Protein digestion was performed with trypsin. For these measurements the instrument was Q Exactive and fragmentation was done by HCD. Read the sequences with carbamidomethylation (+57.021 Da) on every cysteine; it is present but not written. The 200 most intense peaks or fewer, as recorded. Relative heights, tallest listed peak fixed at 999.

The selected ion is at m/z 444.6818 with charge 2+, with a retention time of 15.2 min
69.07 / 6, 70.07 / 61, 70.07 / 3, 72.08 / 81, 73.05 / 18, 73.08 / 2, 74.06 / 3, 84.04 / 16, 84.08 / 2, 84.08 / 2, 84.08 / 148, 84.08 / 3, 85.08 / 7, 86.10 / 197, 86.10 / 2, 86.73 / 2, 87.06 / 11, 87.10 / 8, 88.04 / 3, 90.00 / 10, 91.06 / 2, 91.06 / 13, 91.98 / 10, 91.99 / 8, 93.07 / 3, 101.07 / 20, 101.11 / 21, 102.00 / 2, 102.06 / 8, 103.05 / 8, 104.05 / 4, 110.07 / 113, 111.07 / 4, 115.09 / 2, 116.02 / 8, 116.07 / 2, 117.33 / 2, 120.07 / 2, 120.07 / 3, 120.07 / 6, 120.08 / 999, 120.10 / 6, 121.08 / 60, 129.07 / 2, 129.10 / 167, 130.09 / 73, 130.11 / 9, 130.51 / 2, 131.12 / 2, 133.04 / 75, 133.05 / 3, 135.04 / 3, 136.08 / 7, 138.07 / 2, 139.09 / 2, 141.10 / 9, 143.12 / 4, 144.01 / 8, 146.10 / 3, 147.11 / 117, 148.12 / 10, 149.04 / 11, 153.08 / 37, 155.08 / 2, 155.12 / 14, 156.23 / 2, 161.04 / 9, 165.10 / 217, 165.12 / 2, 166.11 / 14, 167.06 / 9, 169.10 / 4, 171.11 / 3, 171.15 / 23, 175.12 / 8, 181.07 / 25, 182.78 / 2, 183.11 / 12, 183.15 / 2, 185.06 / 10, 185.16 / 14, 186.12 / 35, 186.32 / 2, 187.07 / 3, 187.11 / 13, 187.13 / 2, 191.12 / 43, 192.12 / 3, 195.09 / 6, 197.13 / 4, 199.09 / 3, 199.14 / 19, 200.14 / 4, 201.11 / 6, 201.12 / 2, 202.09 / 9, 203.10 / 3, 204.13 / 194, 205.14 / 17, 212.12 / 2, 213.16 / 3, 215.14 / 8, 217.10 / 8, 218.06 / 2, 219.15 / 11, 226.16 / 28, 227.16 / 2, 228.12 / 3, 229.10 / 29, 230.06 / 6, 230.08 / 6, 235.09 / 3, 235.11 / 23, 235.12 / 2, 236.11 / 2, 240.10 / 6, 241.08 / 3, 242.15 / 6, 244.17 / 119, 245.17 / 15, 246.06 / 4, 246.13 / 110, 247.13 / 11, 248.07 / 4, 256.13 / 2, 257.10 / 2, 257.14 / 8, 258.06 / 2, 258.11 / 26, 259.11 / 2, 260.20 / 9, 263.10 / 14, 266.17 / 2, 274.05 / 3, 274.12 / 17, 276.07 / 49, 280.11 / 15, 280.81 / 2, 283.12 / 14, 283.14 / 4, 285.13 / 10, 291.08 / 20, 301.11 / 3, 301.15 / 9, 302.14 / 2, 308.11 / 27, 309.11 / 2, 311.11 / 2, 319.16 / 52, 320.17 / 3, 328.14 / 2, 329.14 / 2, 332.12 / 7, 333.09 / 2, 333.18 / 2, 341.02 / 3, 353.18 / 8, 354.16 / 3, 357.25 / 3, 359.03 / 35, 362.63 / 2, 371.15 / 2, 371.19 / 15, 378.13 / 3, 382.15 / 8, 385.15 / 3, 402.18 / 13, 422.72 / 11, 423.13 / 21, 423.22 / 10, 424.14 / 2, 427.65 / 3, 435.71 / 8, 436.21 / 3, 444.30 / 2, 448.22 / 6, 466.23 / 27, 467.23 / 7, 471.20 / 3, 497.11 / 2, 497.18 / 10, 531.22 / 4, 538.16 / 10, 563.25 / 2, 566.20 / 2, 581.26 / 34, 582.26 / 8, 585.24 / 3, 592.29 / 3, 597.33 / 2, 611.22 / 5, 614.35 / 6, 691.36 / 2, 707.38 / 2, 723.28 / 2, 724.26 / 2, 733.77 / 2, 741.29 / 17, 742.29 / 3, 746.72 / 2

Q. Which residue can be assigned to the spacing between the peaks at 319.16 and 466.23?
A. Gap 147.07: phenylalanine (F), residue mass 147.07.

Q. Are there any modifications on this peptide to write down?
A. No.

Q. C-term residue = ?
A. That is lysine (K).

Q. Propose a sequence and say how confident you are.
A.
  FCDFDGK [99%]

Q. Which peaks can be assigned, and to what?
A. 120.08 = immonium F | 204.13 = y2 | 129.10 = y1-H2O | 84.08 = immonium K-NH3 | 147.11 = y1 | 133.04 = immonium C(cam) | 130.09 = y1-NH3 | 121.08 = immonium F iso1 | 319.16 = y3 | 276.07 = int CD | 186.12 = y2-H2O | 581.26 = y5 | 308.11 = b2 | 466.23 = y4 | 235.11 = int DF-CO | 101.11 = immonium K | 423.13 = b3 | 741.29 = y6 | 205.14 = y2 iso1 | 280.11 = a2 | 263.10 = int DF | 187.11 = y2-NH3 | 148.12 = y1 iso1 | 538.16 = int CDFD | 130.11 = y1-H2O iso1 | 301.15 = y3-H2O | 582.26 = y5 iso1 | 85.08 = immonium K-NH3 iso1 | 467.23 = y4 iso1 | 448.22 = y4-H2O | 248.07 = int CD-CO | 742.29 = y6 iso1 | 378.13 = int DFD | 88.04 = immonium D | 320.17 = y3 iso1 | 302.14 = y3-NH3 | 236.11 = int DF-CO iso1 | 424.14 = b3 iso1 | 371.15 = y6++ | 723.28 = y6-H2O | 724.26 = y6-NH3 | 309.11 = b2 iso1 | 362.63 = y6-NH3++ | 563.25 = y5-H2O
Likely also present: CLQEIPK, charge 2, m/z 444.24; its peaks: 244.17 = y2 | 274.12 = b2 | 357.25 = y3 | 402.18 = b3 | 531.22 = b4 | 614.35 = y5